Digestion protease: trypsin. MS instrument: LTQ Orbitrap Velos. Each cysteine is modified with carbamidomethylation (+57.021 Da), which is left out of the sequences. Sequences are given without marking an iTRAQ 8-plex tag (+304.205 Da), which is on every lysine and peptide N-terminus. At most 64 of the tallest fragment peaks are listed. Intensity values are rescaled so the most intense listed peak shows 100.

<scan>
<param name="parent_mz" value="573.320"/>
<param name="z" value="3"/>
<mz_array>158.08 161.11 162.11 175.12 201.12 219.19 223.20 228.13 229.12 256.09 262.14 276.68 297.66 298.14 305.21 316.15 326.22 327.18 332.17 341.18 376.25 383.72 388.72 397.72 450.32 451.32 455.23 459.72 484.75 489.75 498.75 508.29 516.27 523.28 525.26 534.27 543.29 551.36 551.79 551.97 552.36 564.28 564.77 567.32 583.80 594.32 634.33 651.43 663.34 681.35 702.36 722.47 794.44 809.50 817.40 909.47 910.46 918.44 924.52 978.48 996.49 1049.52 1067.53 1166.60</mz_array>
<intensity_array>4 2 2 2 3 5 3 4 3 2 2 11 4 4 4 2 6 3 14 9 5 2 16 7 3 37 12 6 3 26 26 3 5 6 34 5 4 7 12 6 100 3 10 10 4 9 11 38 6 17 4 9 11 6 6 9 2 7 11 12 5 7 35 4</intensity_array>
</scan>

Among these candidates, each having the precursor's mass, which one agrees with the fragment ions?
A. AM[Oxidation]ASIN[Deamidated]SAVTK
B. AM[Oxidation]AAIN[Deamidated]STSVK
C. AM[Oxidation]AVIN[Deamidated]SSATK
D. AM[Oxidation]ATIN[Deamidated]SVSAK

Candidate A. The b and y ion matches total 17 for A, 4 for B, 7 for C and 4 for D.

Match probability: 0.99
Ions assigned:
  552.36 y2+
  651.43 y3+
  451.32 y1+
  1067.53 b8+
  681.35 b4+
  978.48 b7-H2O+
  924.52 y6+
  794.44 b5+
  276.68 y2++
  567.32 parent-H2O+++
  909.47 b6+
  594.32 b3+
  722.47 y4+
  1049.52 b8-H2O+
  326.22 y3++
  809.50 y5+
  523.28 b2+
  663.34 b4-H2O+
  996.49 b7+
  376.25 b1+
  1166.60 b9+
  305.21 whole tag
  229.12 int(IN[Deamidated])
  201.12 int(SI)